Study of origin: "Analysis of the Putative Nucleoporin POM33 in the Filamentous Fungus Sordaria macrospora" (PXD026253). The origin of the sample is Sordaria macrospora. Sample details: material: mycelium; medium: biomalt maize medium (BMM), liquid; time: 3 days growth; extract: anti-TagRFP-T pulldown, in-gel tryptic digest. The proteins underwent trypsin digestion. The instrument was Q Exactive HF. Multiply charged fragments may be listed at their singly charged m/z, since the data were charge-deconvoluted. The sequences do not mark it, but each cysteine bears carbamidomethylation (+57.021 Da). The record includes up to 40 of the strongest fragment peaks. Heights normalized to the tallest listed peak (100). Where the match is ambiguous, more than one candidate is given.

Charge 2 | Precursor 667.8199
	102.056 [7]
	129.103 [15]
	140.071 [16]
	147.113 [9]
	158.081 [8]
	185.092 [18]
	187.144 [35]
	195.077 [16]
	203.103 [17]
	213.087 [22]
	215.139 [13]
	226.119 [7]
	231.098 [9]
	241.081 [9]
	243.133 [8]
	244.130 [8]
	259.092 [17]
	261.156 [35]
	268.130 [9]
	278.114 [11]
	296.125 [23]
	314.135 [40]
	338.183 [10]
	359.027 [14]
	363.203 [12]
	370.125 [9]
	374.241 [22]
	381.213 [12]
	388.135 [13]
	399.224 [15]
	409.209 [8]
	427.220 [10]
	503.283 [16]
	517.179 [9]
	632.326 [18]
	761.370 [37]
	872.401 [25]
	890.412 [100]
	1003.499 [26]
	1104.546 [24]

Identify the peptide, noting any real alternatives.
1. ETTIEEEELNK (secure, 99%)

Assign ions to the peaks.
m/z 102.056: a1
m/z 129.103: y1-H2O
m/z 147.113: y1
m/z 187.144: int TI-CO
m/z 203.103: a2
m/z 213.087: b2-H2O
m/z 215.139: int TI
m/z 231.098: b2
m/z 241.081: int EE-H2O
m/z 243.133: int IE
m/z 244.130: y2-NH3
m/z 259.092: int EE
m/z 261.156: y2
m/z 314.135: b3-H2O
m/z 370.125: int EEE-H2O
m/z 374.241: y3
m/z 388.135: int EEE
m/z 427.220: b4-H2O
m/z 503.283: y4
m/z 517.179: int EEEE
m/z 632.326: y5
m/z 761.370: y6
m/z 872.401: y7-H2O
m/z 890.412: y7
m/z 1003.499: y8
m/z 1104.546: y9

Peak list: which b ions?
b2.

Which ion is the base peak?
It is y7 at m/z 890.412: the last 7 residues (EEEELNK), charge 1+.